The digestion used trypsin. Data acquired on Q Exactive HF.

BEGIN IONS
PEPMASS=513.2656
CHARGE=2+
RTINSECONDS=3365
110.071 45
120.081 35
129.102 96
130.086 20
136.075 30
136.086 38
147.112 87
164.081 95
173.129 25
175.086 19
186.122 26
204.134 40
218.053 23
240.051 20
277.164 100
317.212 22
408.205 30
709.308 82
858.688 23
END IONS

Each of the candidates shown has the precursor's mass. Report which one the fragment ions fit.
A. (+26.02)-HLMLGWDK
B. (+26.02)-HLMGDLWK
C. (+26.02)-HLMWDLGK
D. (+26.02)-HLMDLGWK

Choose C, (+26.02)-HLMWDLGK. Matched fragment ions of the b and y series: 4 for A, 4 for B, 6 for C and 4 for D.

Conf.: high, 90%
Peaks accounted for: 147.112 = y1, 204.134 = y2, 164.081 = b1, 277.164 = b2, 408.205 = b3, 709.308 = b5, 129.102 = y1-18, 130.086 = y1-17, 186.122 = y2-18, 136.086 = a1, 110.071 = imm. H